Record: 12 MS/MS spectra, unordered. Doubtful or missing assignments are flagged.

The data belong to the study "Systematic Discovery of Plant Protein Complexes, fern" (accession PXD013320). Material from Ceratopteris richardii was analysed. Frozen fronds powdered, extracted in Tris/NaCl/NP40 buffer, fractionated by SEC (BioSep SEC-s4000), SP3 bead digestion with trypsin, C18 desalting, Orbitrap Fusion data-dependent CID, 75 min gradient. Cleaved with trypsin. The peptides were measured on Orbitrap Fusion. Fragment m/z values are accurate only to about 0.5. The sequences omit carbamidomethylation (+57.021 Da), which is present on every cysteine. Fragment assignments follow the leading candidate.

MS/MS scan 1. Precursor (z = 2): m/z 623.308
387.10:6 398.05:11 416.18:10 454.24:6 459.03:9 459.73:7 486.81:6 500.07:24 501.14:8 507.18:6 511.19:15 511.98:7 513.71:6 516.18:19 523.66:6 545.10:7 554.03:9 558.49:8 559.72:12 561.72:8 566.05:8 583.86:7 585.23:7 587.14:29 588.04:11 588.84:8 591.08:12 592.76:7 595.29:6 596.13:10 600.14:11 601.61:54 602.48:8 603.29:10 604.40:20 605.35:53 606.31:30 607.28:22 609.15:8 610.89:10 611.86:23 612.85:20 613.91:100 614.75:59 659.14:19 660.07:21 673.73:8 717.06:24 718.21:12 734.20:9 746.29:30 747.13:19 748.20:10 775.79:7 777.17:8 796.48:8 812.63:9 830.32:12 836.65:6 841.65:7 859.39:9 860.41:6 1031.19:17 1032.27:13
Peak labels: {"416.18": "y3 +LQR", "545.10": "y4 +E", "659.14": "y6 +GG", "746.29": "y7 +S", "859.39": "y8 +L", "1031.19": "y10 +GD", "516.18": "y10^2", "387.10": "b4", "500.07": "b5 +L", "587.14": "b6 +S", "830.32": "b9 +GGE", "398.05": "y3-18", "585.23": "y5-17", "613.91": "parent-18^2", "501.14": "b5 M+1", "588.04": "b6 M+1", "747.13": "y7 M+1", "860.41": "y8 M+1", "1032.27": "y10 M+1"}
Top hit: DVGDLSGGELQR
Reliability: 99%
Theoretical neutral mass: 1244.5997 Da; Explained intensity: 36%

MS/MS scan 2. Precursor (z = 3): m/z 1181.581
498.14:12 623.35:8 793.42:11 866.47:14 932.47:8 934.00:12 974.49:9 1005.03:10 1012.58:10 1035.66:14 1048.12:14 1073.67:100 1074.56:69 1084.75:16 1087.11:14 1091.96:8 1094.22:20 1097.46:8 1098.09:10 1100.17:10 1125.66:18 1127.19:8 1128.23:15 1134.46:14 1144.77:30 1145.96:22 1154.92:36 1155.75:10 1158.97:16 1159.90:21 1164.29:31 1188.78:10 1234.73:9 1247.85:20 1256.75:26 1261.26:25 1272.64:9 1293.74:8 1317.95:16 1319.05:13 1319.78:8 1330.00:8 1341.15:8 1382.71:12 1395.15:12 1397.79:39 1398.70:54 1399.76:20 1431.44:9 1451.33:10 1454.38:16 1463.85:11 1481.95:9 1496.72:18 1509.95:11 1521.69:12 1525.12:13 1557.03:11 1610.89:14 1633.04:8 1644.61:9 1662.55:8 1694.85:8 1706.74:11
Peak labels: {"1134.46": "y10", "793.42": "y15^2", "1073.67": "y21^2", "1154.92": "y22^2 +Y", "1317.95": "y25^2 +DPL", "1525.12": "y29^2", "1234.73": "b13", "1397.79": "b14 +Y", "1084.75": "b22^2"}
Top hit: VAGGPLGEVEDPLYPGGSFDPLGLADDPEAFAELK
Reliability: 60%

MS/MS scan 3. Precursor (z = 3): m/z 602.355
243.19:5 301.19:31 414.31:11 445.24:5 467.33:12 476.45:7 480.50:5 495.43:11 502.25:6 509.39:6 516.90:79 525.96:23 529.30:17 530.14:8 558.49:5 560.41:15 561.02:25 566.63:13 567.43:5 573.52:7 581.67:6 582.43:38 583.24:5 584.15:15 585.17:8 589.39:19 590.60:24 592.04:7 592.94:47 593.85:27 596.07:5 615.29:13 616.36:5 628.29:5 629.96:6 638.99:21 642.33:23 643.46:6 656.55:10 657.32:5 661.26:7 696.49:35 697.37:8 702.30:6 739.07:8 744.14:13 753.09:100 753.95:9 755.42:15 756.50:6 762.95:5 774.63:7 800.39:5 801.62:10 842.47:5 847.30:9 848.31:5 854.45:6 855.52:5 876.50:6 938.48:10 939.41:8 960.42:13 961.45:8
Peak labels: {"301.19": "y3 +PGK", "414.31": "y4 +I", "529.30": "y5 +D", "642.33": "y6 +L", "755.42": "y7 +L", "854.45": "y8 +V", "476.45": "b10^2", "525.96": "b11^2 +V", "582.43": "b12^2 +L", "638.99": "b13^2 +L", "696.49": "b14^2 +D", "753.09": "b15^2 +I", "801.62": "b16^2 +P", "467.33": "b10-18^2", "516.90": "b11-18^2", "744.14": "b15-18^2", "530.14": "y5 M+1", "643.46": "y6 M+1", "756.50": "y7 M+1"}
Top hit: HILIATGSSAVLLDIPGK
Reliability: 90%
Theoretical neutral mass: 1804.0458 Da; Explained intensity: 51%

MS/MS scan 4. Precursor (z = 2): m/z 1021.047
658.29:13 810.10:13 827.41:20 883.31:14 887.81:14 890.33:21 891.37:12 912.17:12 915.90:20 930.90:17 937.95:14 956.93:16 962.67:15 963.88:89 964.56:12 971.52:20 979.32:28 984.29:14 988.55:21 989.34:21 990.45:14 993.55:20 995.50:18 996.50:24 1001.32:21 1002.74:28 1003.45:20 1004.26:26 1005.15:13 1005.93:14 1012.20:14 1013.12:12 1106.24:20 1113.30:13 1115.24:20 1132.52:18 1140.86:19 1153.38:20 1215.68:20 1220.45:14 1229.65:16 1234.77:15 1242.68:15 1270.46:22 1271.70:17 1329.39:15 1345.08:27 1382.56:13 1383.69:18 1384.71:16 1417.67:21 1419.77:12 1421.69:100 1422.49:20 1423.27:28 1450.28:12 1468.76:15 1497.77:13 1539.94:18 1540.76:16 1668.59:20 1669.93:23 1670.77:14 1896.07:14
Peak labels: {"658.29": "y6", "1539.94": "y15", "963.88": "y18^2 +TER", "827.41": "b7", "971.52": "b9 +GS", "1270.46": "b12 +EGL", "1383.69": "b13 +I", "1668.59": "b16 +LGD", "1012.20": "parent-18^2", "1384.71": "b13 M+1", "1540.76": "y15 M+1"}
Top hit: DTERPVEGSEGLILGDLLK
Reliability: 90%
Theoretical neutral mass: 2040.0739 Da; Explained intensity: 21%

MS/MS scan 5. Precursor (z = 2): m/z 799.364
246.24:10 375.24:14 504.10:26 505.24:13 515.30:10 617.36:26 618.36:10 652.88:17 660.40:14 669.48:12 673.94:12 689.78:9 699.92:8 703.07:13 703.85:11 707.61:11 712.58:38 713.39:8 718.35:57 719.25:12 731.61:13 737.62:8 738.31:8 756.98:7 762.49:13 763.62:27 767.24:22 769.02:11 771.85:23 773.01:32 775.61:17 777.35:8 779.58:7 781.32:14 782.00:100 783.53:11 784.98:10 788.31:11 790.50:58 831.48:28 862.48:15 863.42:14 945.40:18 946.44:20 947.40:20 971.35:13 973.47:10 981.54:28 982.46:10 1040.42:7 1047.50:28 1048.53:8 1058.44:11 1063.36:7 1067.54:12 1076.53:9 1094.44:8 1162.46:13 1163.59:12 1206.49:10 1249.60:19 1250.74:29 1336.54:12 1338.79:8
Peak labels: {"246.24": "y2 +AR", "375.24": "y3 +E", "504.10": "y4 +E", "617.36": "y5 +L", "718.35": "y6 +T", "831.48": "y7 +L", "946.44": "y8 +D", "1047.50": "y9 +T", "1162.46": "y10 +D", "1249.60": "y11 +S", "1336.54": "y12 +S", "712.58": "y13^2 +S", "767.24": "b8", "981.54": "b10 +LT", "1094.44": "b11 +L", "1076.53": "b11-18", "790.50": "parent-18^2", "618.36": "y5 M+1", "719.25": "y6 M+1", "982.46": "b10 M+1", "1048.53": "y9 M+1", "1163.59": "y10 M+1"}
Top hit: SSSSSDTDLTLEEAR
Reliability: 99%
Theoretical neutral mass: 1596.7115 Da; Explained intensity: 43%

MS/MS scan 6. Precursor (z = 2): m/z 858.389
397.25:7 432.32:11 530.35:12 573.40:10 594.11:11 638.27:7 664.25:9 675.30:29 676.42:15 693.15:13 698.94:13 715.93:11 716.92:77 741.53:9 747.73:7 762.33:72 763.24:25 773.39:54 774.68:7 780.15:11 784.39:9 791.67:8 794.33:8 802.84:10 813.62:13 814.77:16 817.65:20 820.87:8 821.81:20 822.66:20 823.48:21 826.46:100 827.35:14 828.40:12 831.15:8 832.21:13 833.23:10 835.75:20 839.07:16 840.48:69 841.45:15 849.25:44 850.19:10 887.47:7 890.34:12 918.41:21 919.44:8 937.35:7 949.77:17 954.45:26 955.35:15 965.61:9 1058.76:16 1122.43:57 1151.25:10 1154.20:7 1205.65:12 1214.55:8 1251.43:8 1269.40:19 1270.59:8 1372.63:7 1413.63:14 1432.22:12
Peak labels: {"432.32": "y4", "675.30": "y7 +GGE", "762.33": "y8 +S", "918.41": "y10 +GV", "1122.43": "y12 +GM(+15.99)", "1269.40": "y13 +M(+15.99)", "716.92": "y14^2 +Y", "773.39": "y15^2 +L", "954.45": "b9", "1413.63": "b14", "937.35": "b9-17", "849.25": "parent-18^2", "676.42": "y7 M+1", "763.24": "y8 M+1", "919.44": "y10 M+1", "955.35": "b9 M+1", "1270.59": "y13 M+1"}
Top hit: GLLYM(+15.99)GM(+15.99)GVSGGEEGAR
Reliability: 99%
Theoretical neutral mass: 1714.7655 Da; Explained intensity: 42%

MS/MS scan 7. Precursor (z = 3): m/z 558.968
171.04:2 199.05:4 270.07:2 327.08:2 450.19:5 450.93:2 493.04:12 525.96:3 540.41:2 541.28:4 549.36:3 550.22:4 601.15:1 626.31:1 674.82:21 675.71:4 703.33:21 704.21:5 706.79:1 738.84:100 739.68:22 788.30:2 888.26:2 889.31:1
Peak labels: {"450.19": "y12^3", "703.33": "y13^2 +G", "738.84": "y14^2 +A", "493.04": "y14^3", "788.30": "y15^2 +V", "525.96": "y15^3", "199.05": "b2 +VV", "270.07": "b3 +A", "327.08": "b4 +G", "541.28": "b11^2", "171.04": "a2"}
Top hit: VVAGPGDKPM(+15.99)IGVQYK
Reliability: 90%
Theoretical neutral mass: 1673.8811 Da; Explained intensity: 70%

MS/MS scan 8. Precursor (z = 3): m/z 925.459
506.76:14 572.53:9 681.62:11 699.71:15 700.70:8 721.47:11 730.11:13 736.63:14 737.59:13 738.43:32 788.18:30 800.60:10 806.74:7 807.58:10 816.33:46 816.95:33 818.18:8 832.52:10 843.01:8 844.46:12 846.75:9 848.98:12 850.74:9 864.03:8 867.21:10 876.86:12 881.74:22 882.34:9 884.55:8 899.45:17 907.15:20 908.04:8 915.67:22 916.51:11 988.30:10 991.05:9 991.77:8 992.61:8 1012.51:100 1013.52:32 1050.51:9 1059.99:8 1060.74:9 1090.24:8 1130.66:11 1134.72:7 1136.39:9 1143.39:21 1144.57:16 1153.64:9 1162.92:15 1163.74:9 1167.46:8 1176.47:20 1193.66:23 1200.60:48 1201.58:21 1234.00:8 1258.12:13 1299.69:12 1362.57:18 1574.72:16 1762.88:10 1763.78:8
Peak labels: {"1012.51": "y9", "506.76": "y9^2", "572.53": "y10^2 +M", "1200.60": "y11 +G", "1299.69": "y12 +V", "1176.47": "b12", "1362.57": "b13 +W", "738.43": "b14^2 +L", "1574.72": "b15 +V", "788.18": "b15^2", "816.33": "b16^2 +G", "1762.88": "b17 +M", "844.46": "b9-18", "807.58": "b16-18^2", "1134.72": "b22-18^2", "1143.39": "b22^2 or y10", "1013.52": "y9 M+1", "1201.58": "y11 M+1", "1763.78": "b17 M+1"}
Top hit: QAAATQFGSGWAWLVGMPTDPLVENK
Reliability: 90%
Theoretical neutral mass: 2773.3534 Da; Explained intensity: 47%

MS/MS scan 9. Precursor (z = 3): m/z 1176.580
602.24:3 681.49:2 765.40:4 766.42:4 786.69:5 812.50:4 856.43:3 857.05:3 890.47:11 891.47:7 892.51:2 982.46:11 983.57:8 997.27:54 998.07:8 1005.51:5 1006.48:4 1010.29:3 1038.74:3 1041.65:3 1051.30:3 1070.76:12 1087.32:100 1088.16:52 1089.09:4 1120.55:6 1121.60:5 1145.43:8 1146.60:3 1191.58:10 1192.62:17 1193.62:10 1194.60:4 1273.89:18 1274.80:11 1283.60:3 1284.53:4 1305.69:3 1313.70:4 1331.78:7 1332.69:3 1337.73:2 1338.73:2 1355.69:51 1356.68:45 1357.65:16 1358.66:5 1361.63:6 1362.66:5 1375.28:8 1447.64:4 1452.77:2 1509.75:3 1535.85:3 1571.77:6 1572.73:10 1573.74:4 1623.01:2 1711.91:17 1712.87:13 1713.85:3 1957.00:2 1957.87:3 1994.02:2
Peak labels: {"890.47": "y8", "1005.51": "y9 +D", "1120.55": "y10 +D", "1191.58": "y11 +A", "1361.63": "y13 +GL", "1571.77": "y15 +PL", "1010.29": "y19^2", "1038.74": "y20^2 +G", "1087.32": "y21^2 +P", "1273.89": "y24^2 +PIY", "982.46": "b11", "1192.62": "b13 +PI", "1355.69": "b14 +Y", "1452.77": "b15 +P", "1509.75": "b16 +G", "1957.00": "b20", "1337.73": "b14-18", "891.47": "y8 M+1", "983.57": "b11 M+1", "1006.48": "y9 M+1", "1121.60": "y10 M+1", "1193.62": "b13 M+1", "1356.68": "b14 M+1", "1362.66": "y13 M+1", "1957.87": "b20 M+1"}
Top hit: VAGGPLGEVSDPIYPGGQFDPLGLADDPDAFAELK
Reliability: 90%
Theoretical neutral mass: 3526.7144 Da; Explained intensity: 53%

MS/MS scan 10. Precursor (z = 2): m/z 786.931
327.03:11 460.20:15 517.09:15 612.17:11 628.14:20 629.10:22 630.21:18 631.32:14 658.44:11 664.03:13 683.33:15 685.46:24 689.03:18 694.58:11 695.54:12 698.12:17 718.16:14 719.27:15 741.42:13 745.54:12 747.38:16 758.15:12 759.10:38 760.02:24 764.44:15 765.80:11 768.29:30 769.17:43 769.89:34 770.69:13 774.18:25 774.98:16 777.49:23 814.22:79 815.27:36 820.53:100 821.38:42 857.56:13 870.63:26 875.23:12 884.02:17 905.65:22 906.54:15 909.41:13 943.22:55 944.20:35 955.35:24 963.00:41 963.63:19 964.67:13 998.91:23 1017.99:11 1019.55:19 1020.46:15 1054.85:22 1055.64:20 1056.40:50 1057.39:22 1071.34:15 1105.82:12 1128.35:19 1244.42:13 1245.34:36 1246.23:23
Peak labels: {"460.20": "y4", "814.22": "y7 +PAW", "943.22": "y8 +E", "1056.40": "y9 +L", "517.09": "b5", "759.10": "b7 +LE", "629.10": "y5-17", "612.17": "b6-18", "909.41": "b9-18", "628.14": "y5-18 or y11^2", "760.02": "b7 M+1", "815.27": "y7 M+1", "944.20": "y8 M+1", "1057.39": "y9 M+1"}
Top hit: FGLQALEPAWITAR
Reliability: 90%
Theoretical neutral mass: 1571.8460 Da; Explained intensity: 30%

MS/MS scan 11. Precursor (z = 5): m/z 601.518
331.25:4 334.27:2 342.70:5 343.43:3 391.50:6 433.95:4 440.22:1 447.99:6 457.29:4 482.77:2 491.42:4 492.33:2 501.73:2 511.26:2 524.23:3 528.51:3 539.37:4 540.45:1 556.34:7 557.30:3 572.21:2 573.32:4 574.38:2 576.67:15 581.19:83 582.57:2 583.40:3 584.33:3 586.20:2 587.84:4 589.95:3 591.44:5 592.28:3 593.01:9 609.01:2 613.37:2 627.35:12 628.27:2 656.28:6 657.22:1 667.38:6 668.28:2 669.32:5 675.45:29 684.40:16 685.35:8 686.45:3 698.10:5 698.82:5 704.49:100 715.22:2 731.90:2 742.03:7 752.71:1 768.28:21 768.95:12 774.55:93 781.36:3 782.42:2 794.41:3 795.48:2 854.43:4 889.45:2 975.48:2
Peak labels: {"524.23": "y4", "627.35": "y16^3", "675.45": "y18^3 +GS", "774.55": "y21^3 +PLS", "457.29": "b4", "556.34": "b5 +V", "684.40": "b6 +Q", "781.36": "b7 +P", "704.49": "b14^2", "768.28": "y21-18^3", "667.38": "b6-17", "768.95": "b15-18^2", "557.30": "b5 M+1", "668.28": "b6-17 M+1", "685.35": "b6 M+1"}
Top hit: WGVNVQPLSGSPANFHVYTALLKPHDR
Reliability: 90%
Theoretical neutral mass: 3002.5515 Da; Explained intensity: 56%

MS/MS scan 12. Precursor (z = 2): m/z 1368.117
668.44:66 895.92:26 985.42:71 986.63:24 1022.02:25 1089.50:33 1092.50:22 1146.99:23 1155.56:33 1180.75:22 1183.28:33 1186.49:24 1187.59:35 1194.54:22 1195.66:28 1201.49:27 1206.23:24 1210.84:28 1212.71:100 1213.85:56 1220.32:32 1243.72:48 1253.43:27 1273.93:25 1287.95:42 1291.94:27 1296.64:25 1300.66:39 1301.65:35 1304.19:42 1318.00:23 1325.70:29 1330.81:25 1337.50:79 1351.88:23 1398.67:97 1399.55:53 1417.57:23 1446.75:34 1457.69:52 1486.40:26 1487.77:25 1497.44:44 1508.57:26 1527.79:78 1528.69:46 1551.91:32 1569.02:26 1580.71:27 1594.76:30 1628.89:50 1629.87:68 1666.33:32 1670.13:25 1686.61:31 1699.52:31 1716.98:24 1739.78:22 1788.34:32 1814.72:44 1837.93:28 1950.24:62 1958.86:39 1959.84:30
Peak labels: {"668.44": "y7", "985.42": "y10 +SET", "1155.56": "y12 +GL", "1212.71": "y13 +G", "1398.67": "y14 +W", "1527.79": "y15 +E", "1628.89": "y16 +T", "1814.72": "y17 +W", "1958.86": "y19 +GS", "1337.50": "b12", "1580.71": "b14 +WG", "1837.93": "b17 +GLS", "1330.81": "b25^2", "1194.54": "y13-18", "1089.50": "b10-18", "1213.85": "y13 M+1", "1399.55": "y14 M+1", "1528.69": "y15 M+1", "1959.84": "y19 M+1"}
Top hit: NDVAVYDGSWTEWGGLSETPVATHSG
Reliability: 90%
Theoretical neutral mass: 2734.2147 Da; Explained intensity: 41%